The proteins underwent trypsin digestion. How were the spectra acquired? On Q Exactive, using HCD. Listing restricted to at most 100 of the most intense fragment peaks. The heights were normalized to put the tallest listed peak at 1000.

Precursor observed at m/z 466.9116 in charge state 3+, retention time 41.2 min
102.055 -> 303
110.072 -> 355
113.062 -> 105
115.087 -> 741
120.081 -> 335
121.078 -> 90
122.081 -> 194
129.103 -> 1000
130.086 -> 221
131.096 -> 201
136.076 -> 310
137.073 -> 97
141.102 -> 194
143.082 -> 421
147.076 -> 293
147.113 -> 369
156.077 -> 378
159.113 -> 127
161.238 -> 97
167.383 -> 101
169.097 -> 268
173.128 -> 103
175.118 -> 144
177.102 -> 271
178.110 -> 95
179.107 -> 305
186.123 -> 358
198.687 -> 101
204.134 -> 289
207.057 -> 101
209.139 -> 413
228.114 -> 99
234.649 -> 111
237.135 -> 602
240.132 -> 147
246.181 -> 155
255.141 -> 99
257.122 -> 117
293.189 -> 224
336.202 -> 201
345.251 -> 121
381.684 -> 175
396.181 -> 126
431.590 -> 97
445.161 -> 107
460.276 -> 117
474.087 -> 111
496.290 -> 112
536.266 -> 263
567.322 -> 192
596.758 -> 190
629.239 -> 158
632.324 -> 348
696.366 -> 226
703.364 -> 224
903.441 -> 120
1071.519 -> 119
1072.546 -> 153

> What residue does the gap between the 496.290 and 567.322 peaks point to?
That is a gap of 71.032, so it matches alanine (A) (residue mass 71.037).

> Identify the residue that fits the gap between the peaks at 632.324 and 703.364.
Observed 71.040, residue mass 71.037, matched to alanine (A).

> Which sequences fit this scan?
AAGKPAAEAGDDVVK
How sure: 0.99
Runners-up: none

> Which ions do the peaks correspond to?
129.103 y1-18, 115.087 a2, 143.082 b2, 147.113 y1, 632.324 y6, 102.055 imm. E, 536.266 y11^2, 696.366 b8, 703.364 y7, 130.086 y1-17, 567.322 b7, 246.181 y2, 240.132 b6-17^2, 345.251 y3, 903.441 y9, 460.276 y4, 496.290 b6, 173.128 y3^2

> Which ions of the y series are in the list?
y1, y2, y3, y4, y6, y7, y9 and y11.

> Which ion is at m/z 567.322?
The ion at m/z 567.322 is b7, corresponding to the first 7 residues (AAGKPAA), charge 1+.

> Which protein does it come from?
Uncharacterized protein (LOC112287128, A9RRT3), residues 33 to 47.